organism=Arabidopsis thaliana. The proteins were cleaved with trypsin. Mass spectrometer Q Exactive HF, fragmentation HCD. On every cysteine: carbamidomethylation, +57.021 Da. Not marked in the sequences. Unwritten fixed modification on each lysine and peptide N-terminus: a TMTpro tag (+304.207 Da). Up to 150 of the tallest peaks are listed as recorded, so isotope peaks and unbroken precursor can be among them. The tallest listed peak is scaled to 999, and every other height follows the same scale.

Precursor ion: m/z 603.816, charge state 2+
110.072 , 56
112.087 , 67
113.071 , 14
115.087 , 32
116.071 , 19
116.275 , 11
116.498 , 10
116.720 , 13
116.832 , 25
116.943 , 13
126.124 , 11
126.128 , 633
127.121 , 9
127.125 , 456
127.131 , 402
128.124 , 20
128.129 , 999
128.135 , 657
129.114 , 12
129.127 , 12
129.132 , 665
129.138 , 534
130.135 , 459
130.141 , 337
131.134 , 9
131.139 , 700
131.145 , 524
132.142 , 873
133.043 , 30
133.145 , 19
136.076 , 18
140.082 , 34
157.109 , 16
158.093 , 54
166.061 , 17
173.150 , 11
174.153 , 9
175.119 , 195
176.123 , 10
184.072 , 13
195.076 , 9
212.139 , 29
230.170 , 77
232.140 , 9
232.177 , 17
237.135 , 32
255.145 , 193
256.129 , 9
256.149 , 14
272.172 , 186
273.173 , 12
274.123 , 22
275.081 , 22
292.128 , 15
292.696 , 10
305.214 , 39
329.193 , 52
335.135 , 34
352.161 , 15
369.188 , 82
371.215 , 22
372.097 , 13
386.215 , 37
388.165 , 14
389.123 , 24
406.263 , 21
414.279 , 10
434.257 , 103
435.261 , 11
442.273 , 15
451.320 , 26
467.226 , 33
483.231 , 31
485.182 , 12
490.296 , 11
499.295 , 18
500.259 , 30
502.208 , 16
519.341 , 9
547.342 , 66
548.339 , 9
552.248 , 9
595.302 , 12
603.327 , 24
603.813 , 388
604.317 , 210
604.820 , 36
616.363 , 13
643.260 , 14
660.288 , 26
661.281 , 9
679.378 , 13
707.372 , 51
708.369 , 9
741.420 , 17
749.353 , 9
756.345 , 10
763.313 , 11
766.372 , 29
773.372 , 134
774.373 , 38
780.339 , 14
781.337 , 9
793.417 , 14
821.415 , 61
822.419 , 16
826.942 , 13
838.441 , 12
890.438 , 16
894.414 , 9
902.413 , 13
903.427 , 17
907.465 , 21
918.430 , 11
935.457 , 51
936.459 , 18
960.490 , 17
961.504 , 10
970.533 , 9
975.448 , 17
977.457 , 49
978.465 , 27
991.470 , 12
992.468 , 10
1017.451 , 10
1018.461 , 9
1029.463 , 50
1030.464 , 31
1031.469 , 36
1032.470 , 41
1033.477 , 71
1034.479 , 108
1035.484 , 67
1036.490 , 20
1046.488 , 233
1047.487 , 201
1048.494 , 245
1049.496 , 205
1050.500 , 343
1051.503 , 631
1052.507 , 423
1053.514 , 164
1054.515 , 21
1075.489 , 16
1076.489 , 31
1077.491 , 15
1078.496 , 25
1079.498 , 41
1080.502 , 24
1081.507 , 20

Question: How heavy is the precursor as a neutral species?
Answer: Mass (neutral) 1205.617 Da, computed as (m/z − 1.00728) × 2.

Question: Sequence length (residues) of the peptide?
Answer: It contains 7 residues.

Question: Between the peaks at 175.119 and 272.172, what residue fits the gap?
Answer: The gap amounts to 97.053; the matching residue is proline (P) at residue mass 97.053.

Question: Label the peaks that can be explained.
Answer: 112.087 -> R-NH3 immonium | 126.124 -> reporter ion | 126.128 -> reporter ion | 127.121 -> reporter ion | 127.125 -> reporter ion | 127.131 -> reporter ion | 128.124 -> reporter ion | 128.129 -> reporter ion | 128.135 -> reporter ion | 129.114 -> R immonium | 129.127 -> reporter ion | 129.132 -> reporter ion | 129.138 -> reporter ion | 130.135 -> reporter ion | 130.141 -> reporter ion | 131.134 -> reporter ion | 131.139 -> reporter ion | 131.145 -> reporter ion | 132.142 -> reporter ion | 133.043 -> C(cam) immonium | 133.145 -> reporter ion | 157.109 -> y(1)-H2O | 158.093 -> y(1)-NH3 | 175.119 -> y(1) | 176.123 -> y(1) iso1 | 255.145 -> y(2)-NH3 | 256.149 -> y(2)-NH3 iso1 | 272.172 -> y(2) | 273.173 -> y(2) iso1 | 305.214 -> tag ion | 369.188 -> y(3)-NH3 | 386.215 -> y(3) | 388.165 -> int. LCN | 389.123 -> int. CNN | 406.263 -> a(1) | 434.257 -> b(1) | 435.261 -> b(1) iso1 | 483.231 -> y(4)-NH3 | 500.259 -> y(4) | 502.208 -> int. LCNN | 519.341 -> a(2) | 547.342 -> b(2) | 595.302 -> prec-NH3²⁺ | 603.813 -> prec²⁺ | 604.317 -> prec²⁺ iso1 | 604.820 -> prec²⁺ iso2 | 643.260 -> y(5)-NH3 | 660.288 -> y(5) | 679.378 -> a(3) | 707.372 -> b(3) | 708.369 -> b(3) iso1 | 756.345 -> y(6)-NH3 | 773.372 -> y(6) | 774.373 -> y(6) iso1 | 793.417 -> a(4) | 821.415 -> b(4) | 822.419 -> b(4) iso1 | 907.465 -> a(5) | 918.430 -> b(5)-NH3 | 935.457 -> b(5) | 936.459 -> b(5) iso1

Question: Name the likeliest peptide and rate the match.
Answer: ELCNNPR - 99%

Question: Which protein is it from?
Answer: Long chain acyl-CoA synthetase 6, peroxisomal (LACS6, Q8LPS1), residues 617 to 623 (other genes whose proteins hold it: 1).